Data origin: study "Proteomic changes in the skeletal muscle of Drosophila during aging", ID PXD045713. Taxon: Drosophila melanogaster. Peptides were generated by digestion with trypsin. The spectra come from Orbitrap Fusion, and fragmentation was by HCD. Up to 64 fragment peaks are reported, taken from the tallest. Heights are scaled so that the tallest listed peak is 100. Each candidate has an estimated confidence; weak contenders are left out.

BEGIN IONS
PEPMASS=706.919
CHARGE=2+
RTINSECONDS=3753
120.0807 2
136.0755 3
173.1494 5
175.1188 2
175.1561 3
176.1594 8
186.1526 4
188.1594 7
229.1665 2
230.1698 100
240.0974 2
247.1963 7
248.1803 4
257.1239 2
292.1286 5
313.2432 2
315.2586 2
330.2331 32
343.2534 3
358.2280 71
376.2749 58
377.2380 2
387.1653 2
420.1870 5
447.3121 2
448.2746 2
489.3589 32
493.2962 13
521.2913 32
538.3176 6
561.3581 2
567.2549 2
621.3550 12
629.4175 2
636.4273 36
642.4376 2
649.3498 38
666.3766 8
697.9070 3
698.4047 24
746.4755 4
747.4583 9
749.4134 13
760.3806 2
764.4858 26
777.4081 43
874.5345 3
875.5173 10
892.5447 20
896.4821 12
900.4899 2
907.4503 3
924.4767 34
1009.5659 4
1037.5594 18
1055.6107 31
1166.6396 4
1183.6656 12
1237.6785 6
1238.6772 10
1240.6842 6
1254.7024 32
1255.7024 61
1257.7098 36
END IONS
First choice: [+229.1629]-QYQQFLK[+229.1629] (firm)
Chemical formula: C61[13C]8H107N13[15N]2O16 | Calculated mass: 1411.8229 Da | Backbone bonds with an ion: 6 of 6 | From protein: Transferrin 2 (Tsf2, Q9VTZ5) | Position in protein: 310-316 | Species: Drosophila melanogaster | Stretches of unproven order: none
Fragment annotation: 376.2749 y1 +K[+229.1629], 489.3589 y2 +L, 636.4273 y3 +F, 764.4858 y4 +Q, 892.5447 y5 +Q, 1055.6107 y6 +Y, 358.2280 b1 +[+229.1629]-Q, 521.2913 b2 +Y, 649.3498 b3 +Q, 777.4081 b4 +Q, 924.4767 b5 +F, 1037.5594 b6 +L, 746.4755 y4-H2O, 747.4583 y4-NH3, 875.5173 y5-NH3, 760.3806 b4-NH3, 907.4503 b5-NH3, 330.2331 a1, 493.2962 a2, 621.3550 a3, 749.4134 a4, 896.4821 a5, 1009.5659 a6, 697.9070 prec-H2O²⁺, 698.4047 prec-NH3²⁺, 257.1239 int QQ, 292.1286 int YQ, 420.1870 int YQQ, 567.2549 int YQQF, 120.0807 immonium F, 136.0755 immonium Y, 230.1698 tag ion